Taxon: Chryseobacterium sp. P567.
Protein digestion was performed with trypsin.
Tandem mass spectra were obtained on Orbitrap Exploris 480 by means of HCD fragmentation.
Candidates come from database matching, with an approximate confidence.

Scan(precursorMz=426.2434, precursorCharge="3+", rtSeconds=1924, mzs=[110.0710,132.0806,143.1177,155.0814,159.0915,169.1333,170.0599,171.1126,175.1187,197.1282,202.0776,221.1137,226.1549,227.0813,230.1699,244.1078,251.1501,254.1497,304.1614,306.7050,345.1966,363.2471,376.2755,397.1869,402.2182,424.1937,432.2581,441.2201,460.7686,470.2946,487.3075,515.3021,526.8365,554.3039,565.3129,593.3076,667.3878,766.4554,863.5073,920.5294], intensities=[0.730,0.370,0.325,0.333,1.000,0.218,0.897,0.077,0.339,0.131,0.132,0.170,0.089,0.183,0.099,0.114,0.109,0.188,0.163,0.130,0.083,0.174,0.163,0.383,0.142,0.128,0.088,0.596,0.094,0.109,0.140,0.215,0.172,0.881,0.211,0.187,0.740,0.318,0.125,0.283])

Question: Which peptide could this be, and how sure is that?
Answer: WGIGPVILHER (0.99)

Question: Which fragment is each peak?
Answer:
110.0710  imm. H
143.1177  int. GI-CO
155.0814  int. GP
159.0915  imm. W
169.1333  int. PV-CO
171.1126  int. GI
175.1187  y1
197.1282  int. PV
221.1137  y3 2+
244.1078  b2
251.1501  int. LH
254.1497  int. GPV
304.1614  y2
424.1937  y3-NH3
432.2581  y7 2+
441.2201  y3
460.7686  y8 2+
554.3039  y4
667.3878  y5
766.4554  y6
863.5073  y7
920.5294  y8